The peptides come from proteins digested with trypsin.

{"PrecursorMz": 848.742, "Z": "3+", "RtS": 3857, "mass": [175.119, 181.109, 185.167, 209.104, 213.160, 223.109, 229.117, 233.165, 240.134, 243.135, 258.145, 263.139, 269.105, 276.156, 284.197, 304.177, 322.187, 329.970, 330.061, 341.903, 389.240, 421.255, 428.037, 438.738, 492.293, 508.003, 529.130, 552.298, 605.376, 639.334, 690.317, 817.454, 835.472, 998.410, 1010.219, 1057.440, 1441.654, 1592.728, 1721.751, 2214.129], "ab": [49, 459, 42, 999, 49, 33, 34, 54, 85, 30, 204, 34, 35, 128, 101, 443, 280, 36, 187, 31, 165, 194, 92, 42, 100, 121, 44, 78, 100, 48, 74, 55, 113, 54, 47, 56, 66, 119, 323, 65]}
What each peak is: a2+ 181.109; int(IV-CO) 185.167; b2+ 209.104; int(IV) 213.160; int(EL) 243.135; y2-H2O+ 258.145; int(HM) 269.105; y2+ 276.156; int(AIV) 284.197; b3-H2O+ 304.177; b3+ 322.187; y3+ 389.240; b4+ 421.255; b5+ 492.293; y4+ 552.298; b6+ 605.376; y5+ 639.334; b8-H2O+ 817.454; b8+ 835.472; y12+ 1441.654; b14+ 1592.728; b15+ 1721.751
Peptide: HAIVAITEHMC[+57.0215]DVDELASYIEK
Estimated probability: 99%
Modified residues: carbamidomethylation on C11; Elemental formula: C110H174N28O37S2; Bonds covered: 13 of 21; Order not shown by the fragments: H1-A2, T7-E8, H9-M10, C11-D14, L16-A17, E21-K22